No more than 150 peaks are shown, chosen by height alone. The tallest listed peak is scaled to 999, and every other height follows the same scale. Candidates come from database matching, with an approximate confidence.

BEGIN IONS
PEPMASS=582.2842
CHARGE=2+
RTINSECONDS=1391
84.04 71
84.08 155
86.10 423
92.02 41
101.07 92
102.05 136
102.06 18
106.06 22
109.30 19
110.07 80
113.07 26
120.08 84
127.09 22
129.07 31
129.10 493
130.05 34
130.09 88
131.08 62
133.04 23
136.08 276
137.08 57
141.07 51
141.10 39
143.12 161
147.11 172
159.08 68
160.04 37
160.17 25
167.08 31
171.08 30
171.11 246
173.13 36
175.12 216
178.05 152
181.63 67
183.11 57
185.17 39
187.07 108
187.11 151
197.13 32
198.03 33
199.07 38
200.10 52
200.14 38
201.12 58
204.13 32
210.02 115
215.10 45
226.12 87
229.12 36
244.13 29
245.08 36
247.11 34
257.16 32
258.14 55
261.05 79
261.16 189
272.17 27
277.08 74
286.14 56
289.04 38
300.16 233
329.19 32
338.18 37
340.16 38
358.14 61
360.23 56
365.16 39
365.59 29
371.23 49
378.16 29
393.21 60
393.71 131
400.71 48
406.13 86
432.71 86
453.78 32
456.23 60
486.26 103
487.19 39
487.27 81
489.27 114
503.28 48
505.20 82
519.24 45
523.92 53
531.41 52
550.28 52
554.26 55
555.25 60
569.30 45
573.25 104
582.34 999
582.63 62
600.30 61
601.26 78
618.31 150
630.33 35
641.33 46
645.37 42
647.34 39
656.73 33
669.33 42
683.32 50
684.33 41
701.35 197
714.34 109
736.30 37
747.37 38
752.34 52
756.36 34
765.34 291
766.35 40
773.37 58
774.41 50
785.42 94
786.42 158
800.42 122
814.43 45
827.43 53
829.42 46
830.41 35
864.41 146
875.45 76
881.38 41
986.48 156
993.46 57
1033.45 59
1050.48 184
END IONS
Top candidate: LGEVM[+15.9949]EEVNK [0.99]
Mods: oxidation on M5 | Molecular formula: C48H82N12O19S | Calculated monoisotopic mass: 1162.5540 Da | Precursor mass error: -0.1 ppm | Intensity explained: 40% | Source protein: Shootin-1 (Shtn1, Q8K2Q9) | Position in protein: 172-181 | Organism: Mus musculus | Order not shown by the fragments: none
Peak identities:
129.10 y1-H2O
86.10 L/I immonium
765.34 y6
171.11 b2
300.16 b3
701.35 y6-CH4SO
261.16 y2
1050.48 y9
147.11 y1
143.12 a2
986.48 y9-CH4SO
84.08 K-NH3 immonium
618.31 y5
864.41 y7
102.05 E immonium
800.42 y7-CH4SO
489.27 y4
130.09 y1-NH3
406.13 int M[+15.9949]EE
432.71 y7^2
505.20 int EVM[+15.9949]E
84.04 E-H2O immonium
600.30 y5-H2O
1033.45 y9-NH3
993.46 y8
360.23 y3
286.14 int GEV
550.28 parent-CH4SO^2
400.71 y7-CH4SO^2
766.35 y6 M+1
244.13 y2-NH3

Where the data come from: The sample material stems from Mus musculus. Conditions of this sample: material: keratinocytes; genotype: Cre-inducible TurboID-MAP3K1 transgenic. Cleavage enzyme: trypsin. Instrument: Orbitrap Eclipse (fragmentation by HCD).